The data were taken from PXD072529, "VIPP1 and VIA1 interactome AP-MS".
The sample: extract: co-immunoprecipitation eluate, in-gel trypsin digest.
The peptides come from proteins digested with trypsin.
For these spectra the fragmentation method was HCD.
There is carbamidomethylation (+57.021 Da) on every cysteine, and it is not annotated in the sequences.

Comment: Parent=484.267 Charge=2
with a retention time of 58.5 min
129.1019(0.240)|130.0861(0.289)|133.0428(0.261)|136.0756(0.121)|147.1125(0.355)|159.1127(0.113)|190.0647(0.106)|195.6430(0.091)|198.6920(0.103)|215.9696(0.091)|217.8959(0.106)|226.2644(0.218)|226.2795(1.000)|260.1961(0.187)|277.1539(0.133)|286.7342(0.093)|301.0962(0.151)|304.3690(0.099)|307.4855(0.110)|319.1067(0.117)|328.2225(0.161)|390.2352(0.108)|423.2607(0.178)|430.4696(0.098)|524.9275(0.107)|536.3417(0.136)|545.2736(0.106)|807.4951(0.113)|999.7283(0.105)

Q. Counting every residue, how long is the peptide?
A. 8 residues long.

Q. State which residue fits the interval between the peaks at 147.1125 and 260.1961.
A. Peak-to-peak difference 113.0836; matches leucine or isoleucine (L/I), residue mass 113.0841.

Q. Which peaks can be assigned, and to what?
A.
* 147.1125 = y1+ +K
* 260.1961 = y2+ +I
* 423.2607 = y3+ +Y
* 536.3417 = y4+ +L
* 807.4951 = y7+ +GTI
* 319.1067 = b3+ +CGT
* 545.2736 = b5+ +IL
* 129.1019 = y1-H2O+
* 130.0861 = y1-NH3+
* 301.0962 = b3-H2O+
* 133.0428 = a1+
* 190.0647 = a2+
* 277.1539 = int. LY
* 328.2225 = int. TIL
* 390.2352 = int. ILY
* 136.0756 = Y immonium

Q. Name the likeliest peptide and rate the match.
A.
1. CGTILYIK - 99%

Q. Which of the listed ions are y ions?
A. y1, y2, y3, y4 and y7.

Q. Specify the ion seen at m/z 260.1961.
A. The ion y2+ gives the peak at m/z 260.1961; it corresponds to the last 2 residues (IK), charge 1+.

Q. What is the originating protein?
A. CoA carboxyltransferase N-terminal domain-containing protein (CHLRE_12g484000v5, A0A2K3D1L8, Chlamydomonas reinhardtii), residues 75 to 82.

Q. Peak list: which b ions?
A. b3 and b5.